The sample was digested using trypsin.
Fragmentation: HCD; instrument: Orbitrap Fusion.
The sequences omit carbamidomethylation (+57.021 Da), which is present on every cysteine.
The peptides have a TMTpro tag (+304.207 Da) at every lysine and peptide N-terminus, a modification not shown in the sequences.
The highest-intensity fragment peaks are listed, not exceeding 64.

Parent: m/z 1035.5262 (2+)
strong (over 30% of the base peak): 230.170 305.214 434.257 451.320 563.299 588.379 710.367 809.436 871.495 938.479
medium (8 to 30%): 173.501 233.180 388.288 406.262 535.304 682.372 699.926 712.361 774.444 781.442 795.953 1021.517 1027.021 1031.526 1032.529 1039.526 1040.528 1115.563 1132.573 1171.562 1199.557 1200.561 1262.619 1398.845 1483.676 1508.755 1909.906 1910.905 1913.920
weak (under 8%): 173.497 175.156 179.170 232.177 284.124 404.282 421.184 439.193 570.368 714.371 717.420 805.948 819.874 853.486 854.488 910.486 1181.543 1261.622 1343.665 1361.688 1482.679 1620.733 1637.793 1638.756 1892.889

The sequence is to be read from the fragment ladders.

Neutral precursor mass: 2069.038 Da, from m/z 1035.5262 at charge 2+.

y ladder, starting at 19.018 for water plus a proton, read from the C-terminus:
y1 451.320: +432.302 = K(+304.21)
y2 588.379: +137.059 = H
y3 717.420: +129.041 = E
y4 774.444: +57.024 = G
y5 871.495: +97.051 = P
y6 1031.526: +160.031 = C(+57.02)
y7 1132.573: +101.047 = T
y8 1261.622: +129.049 = E
From the last y ion to the whole peptide (MH+): 808.42 = a stretch that the mass alone does not identify

b series | from N-terminus | start H+ (1.007):
b1 434.257: +433.250 = E with the terminal +304.21
b2 563.299: +129.042 = E
b3 710.367: +147.068 = F
b4 809.436: +99.069 = V
b5 938.479: +129.043 = E
b6 1039.526: +101.047 = T
b7 1199.557: +160.031 = C(+57.02)
b? 1482.679: +283.122 = a gap consistent with P + W
From the last b ion to the whole peptide (MH+ - H2O): 569.36 = a gap consistent with H + K(+304.21)

It matches EEFVETCPGEHK, which is 2069.038 Da by calculation.

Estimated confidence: 99%
Ion assignments: {"y1": 451.32, "y2": 588.38, "y3": 717.42, "y4": 774.44, "y5": 871.50, "y6": 1031.53, "y7": 1132.57, "y8": 1261.62, "b1": 434.26, "b2": 563.30, "b3": 710.37, "b4": 809.44, "b5": 938.48, "b6": 1039.53, "b7": 1199.56, "b10": 1482.68, "y2-H2O": 570.37, "y5-H2O": 853.49, "y9-NH3": 1343.67, "b6-H2O": 1021.52, "b7-H2O": 1181.54, "a1": 406.26, "a2": 535.30, "a3": 682.37, "a4": 781.44, "a5": 910.49, "a7": 1171.56, "p-NH3^2": 1027.02, "internal-PGE": 284.12, "internal-PGEH": 421.18, "intact tag": 305.21, "y6 iso1": 1032.53, "b6 iso1": 1040.53, "b7 iso1": 1200.56, "b10 iso1": 1483.68}